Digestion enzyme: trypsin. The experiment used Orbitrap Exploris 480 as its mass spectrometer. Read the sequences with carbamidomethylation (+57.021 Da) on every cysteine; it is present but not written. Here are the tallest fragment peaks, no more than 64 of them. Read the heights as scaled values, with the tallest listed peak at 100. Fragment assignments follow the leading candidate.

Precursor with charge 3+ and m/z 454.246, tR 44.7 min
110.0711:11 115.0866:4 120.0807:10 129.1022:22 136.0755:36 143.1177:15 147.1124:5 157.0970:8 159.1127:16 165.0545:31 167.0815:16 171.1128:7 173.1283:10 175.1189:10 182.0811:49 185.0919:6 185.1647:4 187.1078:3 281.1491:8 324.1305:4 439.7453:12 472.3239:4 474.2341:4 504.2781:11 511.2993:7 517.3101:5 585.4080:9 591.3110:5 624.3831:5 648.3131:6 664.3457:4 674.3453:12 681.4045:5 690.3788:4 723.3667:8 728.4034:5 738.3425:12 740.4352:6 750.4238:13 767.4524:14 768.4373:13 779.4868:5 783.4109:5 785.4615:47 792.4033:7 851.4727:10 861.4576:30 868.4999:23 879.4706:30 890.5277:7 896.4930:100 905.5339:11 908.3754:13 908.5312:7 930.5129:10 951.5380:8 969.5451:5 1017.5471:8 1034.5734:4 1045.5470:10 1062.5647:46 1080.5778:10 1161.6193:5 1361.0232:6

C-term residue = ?
Tyrosine (Y)

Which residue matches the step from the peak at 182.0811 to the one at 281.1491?
Delta = 99.0680; match: valine (V) (residue mass 99.0684).

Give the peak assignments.
182.0811: y1+, 281.1491: y2+, 511.2993: b4+, 624.3831: b5+, 681.4045: b6+, 768.4373: b7+, 896.4930: b8+, 1080.5778: b10+, 750.4238: b7-H2O+, 879.4706: b8-NH3+, 439.7453: b8-H2O++, 1062.5647: b10-H2O+, 868.4999: a8+, 136.0755: Imm-Y

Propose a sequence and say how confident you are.
RKPELGSQPSVY [almost certain]

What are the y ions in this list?
y1 and y2.

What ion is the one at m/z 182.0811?
Identity of m/z 182.0811: y1+ - the last residue (Y), charge 1+.

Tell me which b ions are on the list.
b4, b5, b6, b7, b8 and b10.